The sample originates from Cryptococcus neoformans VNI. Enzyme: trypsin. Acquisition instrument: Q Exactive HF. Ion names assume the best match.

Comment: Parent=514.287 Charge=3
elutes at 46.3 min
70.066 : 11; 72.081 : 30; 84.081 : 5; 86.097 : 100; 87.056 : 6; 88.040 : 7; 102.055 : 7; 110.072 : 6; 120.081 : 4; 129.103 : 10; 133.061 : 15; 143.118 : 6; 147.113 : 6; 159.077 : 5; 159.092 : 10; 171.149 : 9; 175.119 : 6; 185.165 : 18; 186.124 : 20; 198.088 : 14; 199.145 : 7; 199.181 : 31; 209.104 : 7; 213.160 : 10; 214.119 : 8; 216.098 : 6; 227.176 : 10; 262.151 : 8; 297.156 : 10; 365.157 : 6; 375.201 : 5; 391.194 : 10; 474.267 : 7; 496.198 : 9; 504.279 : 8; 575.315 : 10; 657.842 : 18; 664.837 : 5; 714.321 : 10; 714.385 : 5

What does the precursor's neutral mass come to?
A neutral mass of 1539.839 Da follows from (m/z − 1.00728) × 3.

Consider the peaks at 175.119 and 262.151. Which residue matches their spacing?
The interval measures 87.032 and matches serine (S), residue mass 87.032.

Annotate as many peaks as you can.
y1 +R (175.119), y2 +S (262.151), y3 +E (391.194), y4 +L (504.279), y5 +A (575.315), y13 2+ (657.842), y14 2+ +I (714.385), b2 +II (227.176), a2 (199.181), int(TG) (159.077), P immonium (70.066), L/I immonium (86.097), E immonium (102.055)

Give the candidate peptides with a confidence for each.
1) IIGRAPTGAEALESR: 0.99

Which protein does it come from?
asparagine--tRNA ligase (CNAG_02418, J9VPU9), residues 256 to 270.